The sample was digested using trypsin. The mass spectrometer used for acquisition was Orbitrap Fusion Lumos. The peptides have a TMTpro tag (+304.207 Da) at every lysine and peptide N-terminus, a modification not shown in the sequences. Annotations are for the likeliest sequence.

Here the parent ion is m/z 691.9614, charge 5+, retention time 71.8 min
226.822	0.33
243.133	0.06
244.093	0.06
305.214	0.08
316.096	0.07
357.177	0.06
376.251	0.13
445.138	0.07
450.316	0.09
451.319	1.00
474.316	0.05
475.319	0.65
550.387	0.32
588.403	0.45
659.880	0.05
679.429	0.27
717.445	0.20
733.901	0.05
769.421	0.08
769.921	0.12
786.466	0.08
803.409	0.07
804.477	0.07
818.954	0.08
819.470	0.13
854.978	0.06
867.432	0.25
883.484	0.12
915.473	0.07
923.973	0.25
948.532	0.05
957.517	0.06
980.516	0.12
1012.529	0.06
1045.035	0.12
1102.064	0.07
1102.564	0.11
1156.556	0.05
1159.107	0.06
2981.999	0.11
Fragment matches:
- y1 +K, 451.319
- y2 +V, 550.387
- y3 +E, 679.429
- y5 +GM[Oxidation], 883.484
- y6 +E, 1012.529
- b1 +A, 376.251
- b2 +V, 475.319
- b3 +I, 588.403
- b4 +E, 717.445
- b5 +S, 804.477
- b12(2+), 803.409
- b13(2+) +Q, 867.432
- b14(2+) +L, 923.973
- b15(2+) +L, 980.516
- b16(2+) +E, 1045.035
- b17(2+) +N, 1102.064
- y6-CH4SO, 948.532
- b5-H2O, 786.466
- int. IE, 243.133
- int. EN, 244.093
- int. DQL, 357.177
- whole tag, 305.214
- b17(2+)+i, 1102.564
Proposed peptide: AVIESENSAERDQLLENLQEGM[Oxidation]EVK, high, 99%
PTMs: oxidation on M22 | Calculated mass: 3454.7747 Da | Mass error: -1.2 ppm | Matched intensity: 75% | Cleavages seen: 16 of 24 | Residues whose order the peaks leave open: E6-D12, L18-Q19, G21-M22